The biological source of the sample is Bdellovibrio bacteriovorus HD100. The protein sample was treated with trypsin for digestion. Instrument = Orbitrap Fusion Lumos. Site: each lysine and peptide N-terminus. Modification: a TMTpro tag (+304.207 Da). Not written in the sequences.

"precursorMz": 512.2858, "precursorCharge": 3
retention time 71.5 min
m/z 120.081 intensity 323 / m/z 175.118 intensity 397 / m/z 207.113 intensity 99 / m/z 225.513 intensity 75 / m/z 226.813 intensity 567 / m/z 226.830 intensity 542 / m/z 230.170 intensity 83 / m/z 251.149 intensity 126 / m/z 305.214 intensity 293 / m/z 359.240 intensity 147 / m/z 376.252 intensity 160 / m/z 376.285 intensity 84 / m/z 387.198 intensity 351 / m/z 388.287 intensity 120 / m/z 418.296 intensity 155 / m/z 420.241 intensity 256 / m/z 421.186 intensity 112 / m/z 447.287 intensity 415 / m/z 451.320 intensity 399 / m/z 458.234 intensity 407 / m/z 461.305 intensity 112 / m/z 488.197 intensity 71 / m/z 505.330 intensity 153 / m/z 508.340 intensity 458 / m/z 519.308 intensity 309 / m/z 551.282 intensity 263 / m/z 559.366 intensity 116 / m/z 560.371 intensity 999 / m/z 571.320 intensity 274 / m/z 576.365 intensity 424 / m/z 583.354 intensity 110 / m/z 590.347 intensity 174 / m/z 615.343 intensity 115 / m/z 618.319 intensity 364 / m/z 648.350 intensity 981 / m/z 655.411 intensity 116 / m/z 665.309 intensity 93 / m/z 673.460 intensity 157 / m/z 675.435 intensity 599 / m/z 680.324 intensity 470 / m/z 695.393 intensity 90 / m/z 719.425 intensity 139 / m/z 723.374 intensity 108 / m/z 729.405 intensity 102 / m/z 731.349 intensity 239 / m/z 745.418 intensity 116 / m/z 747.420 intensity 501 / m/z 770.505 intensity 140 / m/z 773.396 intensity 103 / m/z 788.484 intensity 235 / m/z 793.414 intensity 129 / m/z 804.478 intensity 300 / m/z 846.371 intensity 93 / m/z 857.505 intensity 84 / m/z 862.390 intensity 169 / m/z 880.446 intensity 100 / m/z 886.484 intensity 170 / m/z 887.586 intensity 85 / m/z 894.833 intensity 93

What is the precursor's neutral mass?
Multiplying (m/z − 1.00728) by 3 gives a neutral mass of 1533.836 Da.

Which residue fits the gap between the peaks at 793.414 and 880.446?
With a residue mass of 87.032, serine (S) matches the gap of 87.032.

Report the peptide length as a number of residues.
A total of 8 residues.

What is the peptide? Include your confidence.
* MDELSFGK - confident, 98%

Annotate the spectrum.
| m/z | ion |
|---|---|
| 680.32 | b(3)+ |
| 508.34 | y(2)+ |
| 451.32 | y(1)+ |
| 120.08 | imm(F) |
| 305.21 | cleaved tag |
| 551.28 | b(2)+ |
| 793.41 | b(4)+ |
| 655.41 | y(3)+ |
| 880.45 | b(5)+ |

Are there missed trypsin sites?
Missed cleavages: none.

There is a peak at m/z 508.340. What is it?
Peak at m/z 508.340, assigned y(2)+: the last 2 residues (GK), charge 1+.

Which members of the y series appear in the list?
y1, y2 and y3.